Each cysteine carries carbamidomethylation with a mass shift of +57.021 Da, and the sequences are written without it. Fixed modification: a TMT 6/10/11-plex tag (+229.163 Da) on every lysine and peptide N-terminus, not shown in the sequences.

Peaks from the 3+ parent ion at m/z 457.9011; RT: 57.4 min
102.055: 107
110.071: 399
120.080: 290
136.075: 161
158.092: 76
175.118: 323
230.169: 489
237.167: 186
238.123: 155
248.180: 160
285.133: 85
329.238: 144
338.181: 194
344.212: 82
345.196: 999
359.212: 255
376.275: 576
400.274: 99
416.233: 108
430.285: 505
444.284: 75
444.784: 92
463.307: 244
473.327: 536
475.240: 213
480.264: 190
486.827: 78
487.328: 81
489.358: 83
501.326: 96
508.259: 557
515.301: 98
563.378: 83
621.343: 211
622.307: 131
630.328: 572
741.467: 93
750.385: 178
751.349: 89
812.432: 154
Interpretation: DYIEFHYR, probability 99%
Chemical formula: C62[13C]4H91N14[15N]O17
Intensity explained: 52%
Backbone bonds with an ion: 7 of 7
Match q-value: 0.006
Termini: one end was not made by the enzyme
Fragment assignments: 102.055 = immonium E, 110.071 = immonium H, 120.080 = immonium F, 136.075 = immonium Y, 158.092 = y1-NH3, 175.118 = y1, 230.169 = cleaved tag, 238.123 = y3++, 285.133 = internal-FH, 338.181 = y2, 345.196 = b1, 475.240 = y3, 480.264 = a2, 508.259 = b2, 621.343 = b3, 622.307 = y4, 750.385 = b4, 751.349 = y5

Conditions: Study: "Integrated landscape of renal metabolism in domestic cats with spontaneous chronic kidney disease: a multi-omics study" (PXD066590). Sample species: Felis catus. Conditions of this sample: material: kidney cortex. Enzymatic digestion was performed using trypsin. Mass spectrometer used: Orbitrap Fusion Lumos.